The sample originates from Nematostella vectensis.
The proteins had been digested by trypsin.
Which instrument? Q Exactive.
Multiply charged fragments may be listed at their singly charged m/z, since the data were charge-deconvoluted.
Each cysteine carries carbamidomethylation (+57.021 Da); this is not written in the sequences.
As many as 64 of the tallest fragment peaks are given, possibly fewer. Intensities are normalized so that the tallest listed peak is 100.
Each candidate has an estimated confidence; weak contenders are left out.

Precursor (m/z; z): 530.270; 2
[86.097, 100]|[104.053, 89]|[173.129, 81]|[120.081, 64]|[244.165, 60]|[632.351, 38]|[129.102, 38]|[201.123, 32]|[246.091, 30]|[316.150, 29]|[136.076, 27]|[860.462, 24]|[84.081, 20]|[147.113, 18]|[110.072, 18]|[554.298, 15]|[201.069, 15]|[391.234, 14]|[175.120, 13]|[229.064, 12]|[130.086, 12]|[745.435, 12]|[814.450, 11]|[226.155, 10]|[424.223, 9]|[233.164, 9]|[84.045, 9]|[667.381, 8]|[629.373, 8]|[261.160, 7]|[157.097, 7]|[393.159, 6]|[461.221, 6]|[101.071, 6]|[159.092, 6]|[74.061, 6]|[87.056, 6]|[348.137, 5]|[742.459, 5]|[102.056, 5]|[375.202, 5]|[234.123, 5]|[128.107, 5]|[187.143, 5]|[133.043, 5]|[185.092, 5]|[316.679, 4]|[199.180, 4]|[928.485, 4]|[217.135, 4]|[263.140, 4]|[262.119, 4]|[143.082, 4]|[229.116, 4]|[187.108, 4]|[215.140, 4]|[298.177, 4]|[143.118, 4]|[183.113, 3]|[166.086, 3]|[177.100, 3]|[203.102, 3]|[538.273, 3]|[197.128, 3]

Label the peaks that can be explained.
147.113 -> y(1), 244.165 -> y(2), 391.234 -> y(3), 554.298 -> y(4), 667.381 -> y(5), 814.450 -> y(6), 928.485 -> y(7), 246.091 -> b(2), 393.159 -> b(3), 129.102 -> y(1)-H2O, 130.086 -> y(1)-NH3, 226.155 -> y(2)-H2O, 229.064 -> b(2)-NH3, 233.164 -> internal FI-CO, 234.123 -> internal NF-CO, 261.160 -> internal FI, 262.119 -> internal NF, 375.202 -> internal NFI, 424.223 -> internal FIY, 84.081 -> immonium K-NH3, 86.097 -> immonium L/I, 87.056 -> immonium N, 104.053 -> immonium M, 120.081 -> immonium F, 136.076 -> immonium Y

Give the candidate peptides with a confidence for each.
MNFIYFPK (99%)

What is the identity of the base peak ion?
m/z 86.097 corresponds to immonium L/I, i.e. the immonium ion of leucine or isoleucine.

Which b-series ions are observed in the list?
b2 and b3.

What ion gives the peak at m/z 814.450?
At m/z 814.450 the ion is y(6), which denotes the last 6 residues (FIYFPK), charge 1+.

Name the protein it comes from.
28S ribosomal protein S22, mitochondrial (NEMVEDRAFT_v1g100982, A7S1L9), residues 123 to 130.